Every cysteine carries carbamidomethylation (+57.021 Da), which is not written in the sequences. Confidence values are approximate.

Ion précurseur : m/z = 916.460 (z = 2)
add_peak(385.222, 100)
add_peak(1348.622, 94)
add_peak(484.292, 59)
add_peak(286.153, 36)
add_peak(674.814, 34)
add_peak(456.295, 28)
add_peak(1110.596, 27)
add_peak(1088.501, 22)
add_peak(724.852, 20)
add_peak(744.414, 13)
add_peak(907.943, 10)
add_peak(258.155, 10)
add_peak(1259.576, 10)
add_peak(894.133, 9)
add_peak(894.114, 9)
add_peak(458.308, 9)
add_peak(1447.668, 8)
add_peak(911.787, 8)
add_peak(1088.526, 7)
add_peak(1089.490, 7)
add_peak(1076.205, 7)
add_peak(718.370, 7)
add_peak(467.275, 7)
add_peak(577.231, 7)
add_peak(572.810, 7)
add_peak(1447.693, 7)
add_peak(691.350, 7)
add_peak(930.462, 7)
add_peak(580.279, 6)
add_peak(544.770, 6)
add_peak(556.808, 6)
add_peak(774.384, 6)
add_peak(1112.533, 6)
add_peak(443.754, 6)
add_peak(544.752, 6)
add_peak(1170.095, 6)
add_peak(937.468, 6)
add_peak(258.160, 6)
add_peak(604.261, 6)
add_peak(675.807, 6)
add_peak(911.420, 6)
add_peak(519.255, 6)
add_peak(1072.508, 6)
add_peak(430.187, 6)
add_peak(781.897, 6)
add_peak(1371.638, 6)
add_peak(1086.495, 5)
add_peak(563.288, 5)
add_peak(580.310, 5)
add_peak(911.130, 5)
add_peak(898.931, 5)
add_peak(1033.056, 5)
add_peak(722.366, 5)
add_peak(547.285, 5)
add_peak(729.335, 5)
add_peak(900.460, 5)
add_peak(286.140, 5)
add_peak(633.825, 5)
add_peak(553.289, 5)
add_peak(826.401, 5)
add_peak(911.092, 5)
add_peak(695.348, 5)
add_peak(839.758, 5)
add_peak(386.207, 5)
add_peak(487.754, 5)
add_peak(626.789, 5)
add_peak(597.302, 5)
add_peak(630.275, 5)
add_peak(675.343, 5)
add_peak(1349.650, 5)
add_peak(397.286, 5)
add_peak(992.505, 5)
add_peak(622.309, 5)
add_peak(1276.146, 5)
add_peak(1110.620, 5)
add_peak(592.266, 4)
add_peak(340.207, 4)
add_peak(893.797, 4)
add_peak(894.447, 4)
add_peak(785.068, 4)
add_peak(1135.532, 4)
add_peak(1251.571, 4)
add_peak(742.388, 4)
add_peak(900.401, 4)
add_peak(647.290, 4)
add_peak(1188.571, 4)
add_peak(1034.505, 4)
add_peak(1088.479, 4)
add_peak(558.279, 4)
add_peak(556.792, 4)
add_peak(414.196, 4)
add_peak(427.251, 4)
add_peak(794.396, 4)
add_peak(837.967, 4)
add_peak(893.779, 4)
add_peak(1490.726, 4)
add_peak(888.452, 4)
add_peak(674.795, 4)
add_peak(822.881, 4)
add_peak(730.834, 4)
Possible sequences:
* WVVVPYPCDALAQDAK - 90%
Matched intensity: 45%
Bond coverage: 5 of 15
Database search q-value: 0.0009
Protein: Aminopeptidase (NEF87_000897, A0ABY6HM77)
Taxon: Candidatus Lokiarchaeum
Measured neutral mass: 1830.905 Da
Residues the ladder does not order: W1-V2, P7-K16
Fragment assignments:
258.160 → a2
286.153 → b2
385.222 → b3
456.295 → a4
484.292 → b4
544.752 → y10++
674.814 → y12++
744.414 → b6
907.943 → parent-NH3++
1088.501 → y10
1251.571 → y11
1348.622 → y12
1447.693 → y13

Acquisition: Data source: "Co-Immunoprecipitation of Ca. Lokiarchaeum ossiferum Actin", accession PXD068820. The sample comes from Candidatus Lokiarchaeum ossiferum. The sample: material: formaldehyde-crosslinked cell lysate; treatment: IgG beads (control); extract: immunoprecipitation, on-bead digest. Proteins were subjected to digestion with trypsin. Measured on timsTOF HT.